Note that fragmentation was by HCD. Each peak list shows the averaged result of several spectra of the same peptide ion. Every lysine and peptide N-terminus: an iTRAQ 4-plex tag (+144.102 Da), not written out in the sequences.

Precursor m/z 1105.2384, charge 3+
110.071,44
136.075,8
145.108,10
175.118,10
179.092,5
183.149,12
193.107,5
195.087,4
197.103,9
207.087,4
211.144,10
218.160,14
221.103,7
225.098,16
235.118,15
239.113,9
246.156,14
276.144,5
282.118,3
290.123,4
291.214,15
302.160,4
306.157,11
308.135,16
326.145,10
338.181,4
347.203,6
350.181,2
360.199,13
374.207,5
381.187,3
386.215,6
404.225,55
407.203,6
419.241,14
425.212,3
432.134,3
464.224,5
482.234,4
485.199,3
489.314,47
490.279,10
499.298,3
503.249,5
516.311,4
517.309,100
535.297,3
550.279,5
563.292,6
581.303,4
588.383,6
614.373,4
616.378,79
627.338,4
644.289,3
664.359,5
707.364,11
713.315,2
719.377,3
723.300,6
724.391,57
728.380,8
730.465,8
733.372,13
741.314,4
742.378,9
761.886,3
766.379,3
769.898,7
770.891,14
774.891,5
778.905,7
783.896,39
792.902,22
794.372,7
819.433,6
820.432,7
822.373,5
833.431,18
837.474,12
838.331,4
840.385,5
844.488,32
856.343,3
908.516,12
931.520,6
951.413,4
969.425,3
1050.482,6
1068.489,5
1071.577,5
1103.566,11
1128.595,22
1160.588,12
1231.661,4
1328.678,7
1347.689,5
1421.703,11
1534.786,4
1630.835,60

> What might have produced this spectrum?
TTGIVLDSGDGVSHTVPIYEGYALPHAIMR - almost certain

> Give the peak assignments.
imm(H) at 110.071; imm(Y) at 136.075; intact tag at 145.108; y1 at 175.118; int. PI-CO at 183.149; int. SH-CO at 197.103; int. SH-H2O at 207.087; int. PI at 211.144; a1 at 218.160; int. HT-H2O at 221.103; int. SH at 225.098; int. PH at 235.118; int. HT at 239.113; b1 at 246.156; y2 at 306.157; int. SHT-H2O at 308.135; int. SHT at 326.145; int. HTV at 338.181; b2 at 347.203; int. PIY at 374.207; int. GVSH at 381.187; b3-H2O at 386.215; b3 at 404.225; y3 at 419.241; int. VSHT at 425.212; a4 at 489.314; y4 at 490.279; b4-H2O at 499.298; int. PIYE at 503.249; b4 at 517.309; int. PHAIM at 550.279; a5 at 588.383; b5 at 616.378; y5 at 627.338; y6-NH3 at 707.364; y6 at 724.391; b14-H2O++ at 733.372; b14++ at 742.378; b15-H2O++ at 783.896; b15++ at 792.902; b16-H2O++ at 833.431; y7 at 837.474; b7 at 844.488; y8 at 908.516; b8 at 931.520; y9 at 1071.577; b10 at 1103.566; y10 at 1128.595; b11 at 1160.588; b13-H2O at 1328.678; y29++ at 1534.786; y14 at 1630.835

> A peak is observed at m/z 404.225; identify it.
Assignment for m/z 404.225: b3, i.e. the first 3 residues (TTG), charge 1+.

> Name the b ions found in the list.
b1, b2, b3, b4, b5, b7, b8, b10, b11, b14 and b15.

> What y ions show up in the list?
y1, y2, y3, y4, y5, y6, y7, y8, y9, y10, y14 and y29.